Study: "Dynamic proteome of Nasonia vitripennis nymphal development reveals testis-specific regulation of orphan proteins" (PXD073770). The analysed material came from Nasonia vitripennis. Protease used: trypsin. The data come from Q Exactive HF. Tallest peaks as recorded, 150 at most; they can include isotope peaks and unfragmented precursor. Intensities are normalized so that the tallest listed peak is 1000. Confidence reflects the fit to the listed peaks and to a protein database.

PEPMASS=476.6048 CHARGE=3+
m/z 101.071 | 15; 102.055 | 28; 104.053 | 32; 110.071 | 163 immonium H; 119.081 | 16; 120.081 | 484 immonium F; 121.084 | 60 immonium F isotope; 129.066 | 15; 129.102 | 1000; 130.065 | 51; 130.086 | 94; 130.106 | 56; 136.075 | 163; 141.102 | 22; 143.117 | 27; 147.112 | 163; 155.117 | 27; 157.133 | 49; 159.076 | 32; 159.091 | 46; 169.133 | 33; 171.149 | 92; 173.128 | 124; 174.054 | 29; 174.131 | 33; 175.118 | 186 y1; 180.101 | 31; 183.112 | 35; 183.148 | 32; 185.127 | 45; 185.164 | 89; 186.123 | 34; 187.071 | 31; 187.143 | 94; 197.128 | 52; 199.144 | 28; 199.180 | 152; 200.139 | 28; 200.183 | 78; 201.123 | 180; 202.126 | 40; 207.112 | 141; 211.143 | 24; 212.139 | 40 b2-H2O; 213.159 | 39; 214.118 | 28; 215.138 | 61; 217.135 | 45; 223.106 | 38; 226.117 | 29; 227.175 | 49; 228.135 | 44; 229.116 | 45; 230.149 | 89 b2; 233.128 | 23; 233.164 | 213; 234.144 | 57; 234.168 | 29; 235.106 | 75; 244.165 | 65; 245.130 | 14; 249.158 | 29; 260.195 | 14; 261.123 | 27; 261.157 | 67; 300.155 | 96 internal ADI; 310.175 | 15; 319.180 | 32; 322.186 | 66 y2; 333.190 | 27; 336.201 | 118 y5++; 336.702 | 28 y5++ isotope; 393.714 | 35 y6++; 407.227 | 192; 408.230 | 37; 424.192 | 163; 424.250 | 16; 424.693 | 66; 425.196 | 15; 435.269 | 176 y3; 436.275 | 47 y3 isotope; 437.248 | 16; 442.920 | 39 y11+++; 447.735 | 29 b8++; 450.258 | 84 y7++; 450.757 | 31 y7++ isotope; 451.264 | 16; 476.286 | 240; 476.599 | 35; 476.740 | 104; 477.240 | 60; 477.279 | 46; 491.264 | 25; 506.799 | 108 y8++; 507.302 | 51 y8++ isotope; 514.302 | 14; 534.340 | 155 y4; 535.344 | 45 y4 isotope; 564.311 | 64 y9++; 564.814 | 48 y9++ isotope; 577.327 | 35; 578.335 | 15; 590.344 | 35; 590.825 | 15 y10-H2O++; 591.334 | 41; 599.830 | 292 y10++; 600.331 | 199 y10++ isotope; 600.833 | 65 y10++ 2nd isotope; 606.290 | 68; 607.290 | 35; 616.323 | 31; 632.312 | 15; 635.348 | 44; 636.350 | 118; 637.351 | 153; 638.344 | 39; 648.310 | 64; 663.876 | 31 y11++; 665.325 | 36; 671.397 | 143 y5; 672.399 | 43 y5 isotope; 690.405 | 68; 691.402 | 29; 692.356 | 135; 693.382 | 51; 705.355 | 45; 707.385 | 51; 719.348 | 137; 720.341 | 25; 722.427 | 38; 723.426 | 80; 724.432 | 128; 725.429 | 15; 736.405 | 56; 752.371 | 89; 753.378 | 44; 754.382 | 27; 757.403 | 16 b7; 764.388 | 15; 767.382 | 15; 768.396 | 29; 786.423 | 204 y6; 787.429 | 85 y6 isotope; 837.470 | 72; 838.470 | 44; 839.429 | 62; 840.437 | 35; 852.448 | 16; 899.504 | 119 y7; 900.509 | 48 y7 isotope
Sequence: TKADILDHVLFR
Conf.: 99%
Formula: C65H106N18O18 | Monoisotopic mass: 1426.7932 Da | Precursor mass error: -0.5 ppm | Intensity explained: 32% | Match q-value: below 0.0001 | From protein: Phosphoacetylglucosamine mutase (100117559, A0A7M7IQB0) | Position in protein: 39-50 | Stretches of unproven order: none